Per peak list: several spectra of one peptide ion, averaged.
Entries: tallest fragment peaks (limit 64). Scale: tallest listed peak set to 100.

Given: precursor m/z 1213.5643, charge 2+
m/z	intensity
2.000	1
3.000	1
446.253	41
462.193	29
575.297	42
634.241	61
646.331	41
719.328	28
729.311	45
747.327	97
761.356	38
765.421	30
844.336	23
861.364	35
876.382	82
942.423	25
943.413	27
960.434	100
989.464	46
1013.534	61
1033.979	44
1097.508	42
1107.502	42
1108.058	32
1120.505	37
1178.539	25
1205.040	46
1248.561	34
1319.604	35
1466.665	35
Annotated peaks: 446.253 y4+, 575.297 y5+ +E, 646.331 y6+ +A, 761.356 y7+ +D, 876.382 y8+ +D, 989.464 y9+ +I, 1120.505 y10+ +M, 1248.561 y11+ +Q, 1319.604 y12+ +A, 1466.665 y13+ +F, 1097.508 y21++, 462.193 b5+, 634.241 b7+ +GD, 747.327 b8+ +I, 861.364 b9+ +N, 960.434 b10+ +V, 1107.502 b11+ +F, 1178.539 b12+ +A, 729.311 b8-H2O+, 844.336 b9-NH3+, 942.423 b10-H2O+, 943.413 b10-NH3+, 719.328 a8+, 1205.040 p-NH3++
Proposed peptides:
1. TMGATGDINVFAQMIDDAEGLEK - 99%
Modified residues: none
Molecular formula: C102H164N26O38S2
Cleavages seen: 15 of 22
Order taken from the database: T1-M2, G3-T5, G6-D7, G20-K23

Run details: The sample derives from Zea mays. The technique used to fragment the peptides was CID.